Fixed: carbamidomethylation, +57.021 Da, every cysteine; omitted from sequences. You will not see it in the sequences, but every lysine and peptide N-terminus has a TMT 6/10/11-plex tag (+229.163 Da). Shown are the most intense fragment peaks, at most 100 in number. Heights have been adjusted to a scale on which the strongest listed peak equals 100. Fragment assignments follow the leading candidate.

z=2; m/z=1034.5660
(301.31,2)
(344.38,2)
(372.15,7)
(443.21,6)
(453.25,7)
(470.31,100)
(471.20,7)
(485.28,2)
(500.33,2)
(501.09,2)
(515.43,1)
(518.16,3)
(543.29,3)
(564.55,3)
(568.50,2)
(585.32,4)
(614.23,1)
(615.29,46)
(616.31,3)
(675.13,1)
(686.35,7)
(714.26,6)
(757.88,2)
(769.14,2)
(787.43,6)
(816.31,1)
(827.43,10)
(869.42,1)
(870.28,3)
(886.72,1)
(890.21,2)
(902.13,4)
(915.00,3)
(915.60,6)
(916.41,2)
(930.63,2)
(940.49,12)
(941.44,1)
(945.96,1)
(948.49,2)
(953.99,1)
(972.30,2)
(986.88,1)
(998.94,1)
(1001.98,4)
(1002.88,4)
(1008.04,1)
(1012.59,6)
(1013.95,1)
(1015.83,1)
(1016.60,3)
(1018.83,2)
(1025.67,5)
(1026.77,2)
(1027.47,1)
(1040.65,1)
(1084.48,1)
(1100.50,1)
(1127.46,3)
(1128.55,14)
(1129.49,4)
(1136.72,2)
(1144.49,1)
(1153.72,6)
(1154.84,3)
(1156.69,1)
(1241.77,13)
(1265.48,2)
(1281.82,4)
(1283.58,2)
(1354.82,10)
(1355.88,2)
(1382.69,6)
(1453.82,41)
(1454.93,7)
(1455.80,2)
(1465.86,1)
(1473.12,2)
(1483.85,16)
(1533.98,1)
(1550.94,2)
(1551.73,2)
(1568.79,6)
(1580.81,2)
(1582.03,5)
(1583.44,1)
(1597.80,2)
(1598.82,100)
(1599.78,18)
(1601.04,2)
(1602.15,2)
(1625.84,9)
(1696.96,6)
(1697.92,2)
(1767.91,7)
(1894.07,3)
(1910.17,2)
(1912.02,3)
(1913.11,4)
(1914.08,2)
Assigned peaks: 470.31 y4+; 585.32 y5+ +D; 714.26 y6+ +E; 827.43 y7+ +L; 940.49 y8+ +L; 1153.72 y10+ +NV; 1281.82 y11+ +Q; 1382.69 y12+ +T; 1453.82 y13+ +A; 1568.79 y14+ +D; 1625.84 y15+ +G; 1696.96 y16+ +A; 1767.91 y17+ +A; 301.31 b1+ +A; 372.15 b2+ +A; 443.21 b3+ +A; 615.29 b5+ +GD; 686.35 b6+ +A; 787.43 b7+ +T; 915.60 b8+ +Q; 1128.55 b10+ +NV; 1241.77 b11+ +L; 1354.82 b12+ +L; 1483.85 b13+ +E; 1598.82 b14+ +D; 1894.07 b17+ +PVV; 453.25 y4-NH3+; 1012.59 b9-NH3+; 1580.81 b14-H2O+; 344.38 a2+; 1025.67 parent-H2O++; 471.20 y4+ iso1; 616.31 b5+ iso1; 916.41 b8+ iso1; 941.44 y8+ iso1; 1129.49 b10+ iso1; 1154.84 y10+ iso1; 1355.88 b12+ iso1; 1454.93 y13+ iso1; 1599.78 b14+ iso1; 1697.92 y16+ iso1
Rank 1: AAAGDATQNVLLEDPVVR
ID confidence: 99%
Modifications: only the fixed ones | Molecular formula: C86[13C]4H151N24[15N]O30 | Calculated mass: 2067.1163 Da | Precursor mass error: +0.5 ppm | Matched intensity: 81% | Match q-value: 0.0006 | Protein match: Aldose reductase A (PAPYR_6365, A0ABQ8UHV1) | Residues: 214-231 | Species: Paratrimastix pyriformis

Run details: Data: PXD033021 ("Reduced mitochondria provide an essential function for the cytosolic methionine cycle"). The sample is from Paratrimastix pyriformis. For digestion, trypsin was used. Fragment spectra were generated by CID and measured on Orbitrap Fusion. The fragment scans are low resolution (about ±0.5 m/z).